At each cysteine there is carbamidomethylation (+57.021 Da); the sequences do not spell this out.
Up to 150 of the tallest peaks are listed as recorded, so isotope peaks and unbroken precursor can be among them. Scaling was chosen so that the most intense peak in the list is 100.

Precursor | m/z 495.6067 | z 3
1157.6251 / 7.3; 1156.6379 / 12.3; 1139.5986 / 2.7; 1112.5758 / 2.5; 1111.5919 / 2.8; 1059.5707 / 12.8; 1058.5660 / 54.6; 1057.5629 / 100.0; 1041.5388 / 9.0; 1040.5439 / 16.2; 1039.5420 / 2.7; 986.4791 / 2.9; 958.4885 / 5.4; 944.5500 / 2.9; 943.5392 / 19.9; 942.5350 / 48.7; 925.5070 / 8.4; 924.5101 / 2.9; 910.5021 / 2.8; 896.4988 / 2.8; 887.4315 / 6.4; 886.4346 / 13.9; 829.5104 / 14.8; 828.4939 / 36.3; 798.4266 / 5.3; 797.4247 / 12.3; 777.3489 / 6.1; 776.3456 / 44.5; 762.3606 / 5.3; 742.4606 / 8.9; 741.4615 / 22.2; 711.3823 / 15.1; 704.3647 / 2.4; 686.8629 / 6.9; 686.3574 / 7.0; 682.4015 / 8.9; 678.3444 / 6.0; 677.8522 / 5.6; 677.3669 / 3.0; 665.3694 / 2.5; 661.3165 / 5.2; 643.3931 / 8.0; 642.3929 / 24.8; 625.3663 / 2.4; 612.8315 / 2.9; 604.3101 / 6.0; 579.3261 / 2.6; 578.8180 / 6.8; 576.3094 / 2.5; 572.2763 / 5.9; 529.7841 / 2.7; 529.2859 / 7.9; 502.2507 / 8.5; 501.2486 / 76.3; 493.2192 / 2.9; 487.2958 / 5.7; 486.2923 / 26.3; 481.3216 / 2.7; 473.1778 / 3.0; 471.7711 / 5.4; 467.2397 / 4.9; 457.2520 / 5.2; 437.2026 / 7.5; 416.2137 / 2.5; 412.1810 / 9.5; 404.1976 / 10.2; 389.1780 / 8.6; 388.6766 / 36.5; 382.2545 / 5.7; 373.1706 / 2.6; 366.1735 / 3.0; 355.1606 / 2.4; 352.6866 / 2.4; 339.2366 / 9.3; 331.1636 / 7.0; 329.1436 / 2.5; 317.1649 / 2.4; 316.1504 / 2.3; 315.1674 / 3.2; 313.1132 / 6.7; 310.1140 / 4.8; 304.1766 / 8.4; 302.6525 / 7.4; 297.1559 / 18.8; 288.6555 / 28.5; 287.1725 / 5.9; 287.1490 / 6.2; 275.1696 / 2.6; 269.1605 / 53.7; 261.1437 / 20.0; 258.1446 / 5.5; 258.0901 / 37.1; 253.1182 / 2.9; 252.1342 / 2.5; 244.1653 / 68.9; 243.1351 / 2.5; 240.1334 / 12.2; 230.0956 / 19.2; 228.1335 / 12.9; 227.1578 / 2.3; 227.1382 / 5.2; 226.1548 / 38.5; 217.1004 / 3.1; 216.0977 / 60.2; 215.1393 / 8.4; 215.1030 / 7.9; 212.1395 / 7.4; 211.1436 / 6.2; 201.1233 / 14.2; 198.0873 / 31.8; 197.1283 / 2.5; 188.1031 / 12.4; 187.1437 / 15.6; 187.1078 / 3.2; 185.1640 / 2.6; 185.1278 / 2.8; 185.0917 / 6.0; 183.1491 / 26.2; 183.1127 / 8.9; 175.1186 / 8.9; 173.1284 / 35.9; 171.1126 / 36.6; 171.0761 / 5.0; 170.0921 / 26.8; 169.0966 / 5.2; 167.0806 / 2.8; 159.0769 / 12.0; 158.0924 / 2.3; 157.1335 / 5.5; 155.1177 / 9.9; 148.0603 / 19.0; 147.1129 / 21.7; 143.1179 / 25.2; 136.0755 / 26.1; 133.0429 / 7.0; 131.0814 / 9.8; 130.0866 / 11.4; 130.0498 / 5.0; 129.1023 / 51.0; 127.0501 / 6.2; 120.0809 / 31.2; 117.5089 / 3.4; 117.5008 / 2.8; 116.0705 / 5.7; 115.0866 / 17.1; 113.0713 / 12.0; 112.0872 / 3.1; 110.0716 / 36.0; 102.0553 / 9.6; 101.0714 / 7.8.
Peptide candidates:
1. IGGTVDNSVRPKLE (0.99)
PTMs: none
Calculated monoisotopic mass: 1483.7995 Da
Mass error: -0.8 ppm
Cleavages seen: 11 of 13
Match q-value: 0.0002
Protein: Anoctamin-6 (Ano6, Q6P9J9)
Residues: 898-911
Order taken from the database: I1-G2, P11-K12
Annotated peaks:
148.06 y1
261.14 y2
486.29 y4
642.39 y5
741.46 y6
828.49 y7
942.54 y8
471.77 y8++
1057.56 y9
529.29 y9++
1156.64 y10
578.82 y10++
171.11 b2
228.13 b3
612.83 b12++
130.05 y1-H2O
243.14 y2-H2O
625.37 y5-NH3
925.51 y8-NH3
1040.54 y9-NH3
1139.60 y10-NH3
677.85 y13-NH3++
143.12 a2
198.09 GGT-H2O internal
216.10 GGT internal
240.13 GTV-H2O internal
258.14 GTV internal
315.17 GGTV internal
316.15 TVD internal
329.14 VDN internal
339.24 PKL internal
373.17 GTVD internal
382.25 RPK internal
457.25 NSVR internal
481.32 VRPK internal
102.06 imm. E
112.09 imm. R-NH3
217.10 GGT internal isotope
487.30 y4 isotope
529.78 y9++ isotope
643.39 y5 isotope
742.46 y6 isotope
943.54 y8 isotope
944.55 y8 2nd isotope
1041.54 y9-NH3 isotope
1058.57 y9 isotope
1059.57 y9 2nd isotope

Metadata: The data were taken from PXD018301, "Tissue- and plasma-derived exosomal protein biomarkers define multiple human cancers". The study's record names Homo sapiens and Mus musculus. Protease for the digest: trypsin. Precursor fragmentation: HCD.